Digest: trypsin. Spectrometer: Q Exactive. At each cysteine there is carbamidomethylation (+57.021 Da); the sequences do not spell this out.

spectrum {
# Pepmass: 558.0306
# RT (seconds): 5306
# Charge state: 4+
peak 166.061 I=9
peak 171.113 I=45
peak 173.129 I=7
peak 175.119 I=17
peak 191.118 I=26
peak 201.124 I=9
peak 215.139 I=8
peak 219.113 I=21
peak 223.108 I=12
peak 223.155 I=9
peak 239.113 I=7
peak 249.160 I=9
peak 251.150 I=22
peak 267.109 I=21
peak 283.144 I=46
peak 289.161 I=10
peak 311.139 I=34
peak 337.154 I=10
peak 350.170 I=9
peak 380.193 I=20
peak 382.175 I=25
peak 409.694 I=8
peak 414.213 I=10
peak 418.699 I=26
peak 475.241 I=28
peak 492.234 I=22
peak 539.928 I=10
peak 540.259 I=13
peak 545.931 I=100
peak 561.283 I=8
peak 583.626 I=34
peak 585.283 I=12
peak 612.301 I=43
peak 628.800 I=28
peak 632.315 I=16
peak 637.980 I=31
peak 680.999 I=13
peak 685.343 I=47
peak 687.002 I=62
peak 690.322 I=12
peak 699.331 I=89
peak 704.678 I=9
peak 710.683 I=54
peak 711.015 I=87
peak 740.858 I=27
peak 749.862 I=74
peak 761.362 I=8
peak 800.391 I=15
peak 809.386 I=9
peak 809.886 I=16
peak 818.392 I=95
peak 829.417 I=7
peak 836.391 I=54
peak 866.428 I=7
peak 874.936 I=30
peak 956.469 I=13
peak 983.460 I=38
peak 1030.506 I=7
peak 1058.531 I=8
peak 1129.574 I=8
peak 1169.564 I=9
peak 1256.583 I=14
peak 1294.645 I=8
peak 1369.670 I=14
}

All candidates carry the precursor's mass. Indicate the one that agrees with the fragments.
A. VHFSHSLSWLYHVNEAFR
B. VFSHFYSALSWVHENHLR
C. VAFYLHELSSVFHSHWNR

Chosen: C (VAFYLHELSSVFHSHWNR). The matched b and y ions number 2 for A, 2 for B and 26 for C.

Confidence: confident, 99%
Fragment assignments: 175.119 [y1], 289.161 [y2], 475.241 [y3], 612.301 [y4], 699.331 [y5], 350.170 [y5++], 836.391 [y6], 418.699 [y6++], 983.460 [y7], 492.234 [y7++], 1169.564 [y9], 585.283 [y9++], 1256.583 [y10], 628.800 [y10++], 1369.670 [y11], 685.343 [y11++], 749.862 [y12++], 818.392 [y13++], 545.931 [y13+++], 874.936 [y14++], 583.626 [y14+++], 956.469 [y15++], 637.980 [y15+++], 687.002 [y16+++], 710.683 [y17+++], 171.113 [b2], 409.694 [y6-H2O++], 740.858 [y12-H2O++], 809.386 [y13-H2O++], 809.886 [y13-NH3++], 866.428 [y14-NH3++], 1129.574 [b10-H2O], 173.129 [internal-LS-CO], 191.118 [internal-AF-CO], 201.124 [internal-LS], 219.113 [internal-AF], 223.155 [internal-LH-CO], 239.113 [internal-HE-CO], 251.150 [internal-LH], 267.109 [internal-HE], 283.144 [internal-FY-CO], 311.139 [internal-FY], 380.193 [internal-LHE], 382.175 [internal-AFY], 414.213 [internal-YLH], 561.283 [internal-FYLH], 711.015 [y17+++ M+1]